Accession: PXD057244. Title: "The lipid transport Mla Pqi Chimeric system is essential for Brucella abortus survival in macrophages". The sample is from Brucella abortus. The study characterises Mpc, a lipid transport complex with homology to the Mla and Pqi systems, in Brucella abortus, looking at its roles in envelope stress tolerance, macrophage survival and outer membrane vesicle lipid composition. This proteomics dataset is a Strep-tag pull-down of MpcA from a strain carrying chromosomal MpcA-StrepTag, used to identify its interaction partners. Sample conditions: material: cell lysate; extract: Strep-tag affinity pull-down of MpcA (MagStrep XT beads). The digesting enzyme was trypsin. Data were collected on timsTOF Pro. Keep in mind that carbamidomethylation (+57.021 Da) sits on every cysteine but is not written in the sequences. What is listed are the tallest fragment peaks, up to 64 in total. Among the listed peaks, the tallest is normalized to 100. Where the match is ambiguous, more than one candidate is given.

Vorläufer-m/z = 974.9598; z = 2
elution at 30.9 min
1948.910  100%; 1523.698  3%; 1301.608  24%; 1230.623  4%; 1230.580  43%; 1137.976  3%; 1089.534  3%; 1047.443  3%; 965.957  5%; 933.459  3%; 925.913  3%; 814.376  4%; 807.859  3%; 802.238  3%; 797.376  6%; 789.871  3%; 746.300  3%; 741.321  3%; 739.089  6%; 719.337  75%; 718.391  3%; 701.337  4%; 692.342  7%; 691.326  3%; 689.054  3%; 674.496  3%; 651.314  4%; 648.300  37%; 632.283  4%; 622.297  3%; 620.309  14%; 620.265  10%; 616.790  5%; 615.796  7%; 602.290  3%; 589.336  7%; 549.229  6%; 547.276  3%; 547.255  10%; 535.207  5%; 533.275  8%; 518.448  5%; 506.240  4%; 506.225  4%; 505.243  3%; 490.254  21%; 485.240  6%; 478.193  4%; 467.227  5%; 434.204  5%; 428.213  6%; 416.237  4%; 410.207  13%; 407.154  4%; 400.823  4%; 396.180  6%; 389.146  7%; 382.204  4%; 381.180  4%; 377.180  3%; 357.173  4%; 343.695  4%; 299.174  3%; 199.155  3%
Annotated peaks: 357.173 b4 | 407.154 internal-DAGY | 410.207 b5-H2O | 428.213 b5 | 467.227 b6-H2O | 485.240 b6 | 490.254 y5 | 589.336 y6 | 615.796 y11++ | 620.309 a7 | 648.300 b7 | 651.314 y12++ | 701.337 b8-H2O | 719.337 b8 | 741.321 internal-PN(+0.98)DWQV | 965.957 precursor-H2O++ | 1230.580 y11 | 1301.608 y12 | 1948.910 precursor
Peptide matches:
#1 AAVDAGYAPN(+0.98)DWQVGQTGK, low, 60%
#2 AAVDAGYAPNDWQ(+0.98)VGQTGK, very low, 20%
Source protein: Electron transfer flavoprotein subunit alpha (etfA, Q57AT4) | Position in protein: 229-247 | Taxon: Brucella abortus | Measured neutral mass: 1947.905 Da